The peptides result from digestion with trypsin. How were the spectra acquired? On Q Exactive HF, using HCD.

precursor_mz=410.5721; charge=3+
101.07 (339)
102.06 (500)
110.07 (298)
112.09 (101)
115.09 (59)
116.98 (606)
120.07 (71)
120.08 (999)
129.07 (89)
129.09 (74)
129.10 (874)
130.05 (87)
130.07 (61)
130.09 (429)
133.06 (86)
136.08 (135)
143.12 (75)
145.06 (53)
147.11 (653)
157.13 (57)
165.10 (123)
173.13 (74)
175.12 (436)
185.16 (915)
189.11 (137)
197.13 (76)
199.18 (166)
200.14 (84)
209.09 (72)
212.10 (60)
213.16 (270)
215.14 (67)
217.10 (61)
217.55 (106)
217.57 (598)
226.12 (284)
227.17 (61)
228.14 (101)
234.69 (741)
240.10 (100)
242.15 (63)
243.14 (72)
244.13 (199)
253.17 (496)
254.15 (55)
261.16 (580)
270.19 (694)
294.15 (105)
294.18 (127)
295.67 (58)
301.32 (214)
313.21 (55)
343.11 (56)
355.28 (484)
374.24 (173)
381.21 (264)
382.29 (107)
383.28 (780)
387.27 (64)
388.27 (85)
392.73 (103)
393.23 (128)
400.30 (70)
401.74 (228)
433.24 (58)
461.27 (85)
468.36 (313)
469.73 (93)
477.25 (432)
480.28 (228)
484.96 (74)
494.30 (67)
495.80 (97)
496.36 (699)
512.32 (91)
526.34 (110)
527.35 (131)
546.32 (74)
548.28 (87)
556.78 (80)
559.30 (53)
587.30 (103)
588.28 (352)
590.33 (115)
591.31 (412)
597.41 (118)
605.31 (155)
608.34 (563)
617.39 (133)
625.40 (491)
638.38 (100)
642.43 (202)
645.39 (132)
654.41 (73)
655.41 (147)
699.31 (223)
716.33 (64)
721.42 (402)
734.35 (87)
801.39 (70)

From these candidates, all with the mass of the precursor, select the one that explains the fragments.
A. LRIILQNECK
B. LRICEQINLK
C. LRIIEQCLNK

C - LRIIEQCLNK.

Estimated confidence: 0.99
Peak annotations: immonium Q = 101.07 | immonium E = 102.06 | immonium R-NH3 = 112.09 | y1-H2O = 129.10 | y1-NH3 = 130.09 | y1 = 147.11 | y2-NH3 = 244.13 | b2-NH3 = 253.17 | y2 = 261.16 | b2 = 270.19 | b5²⁺ = 313.21 | a3 = 355.28 | y3 = 374.24 | b3 = 383.28 | a4 = 468.36 | y4 = 477.25 | b4 = 496.36 | internal RIIE = 512.32 | y5-NH3 = 588.28 | a5 = 597.41 | y5 = 605.31 | b5 = 625.40 | y6-H2O = 716.33 | y6 = 734.35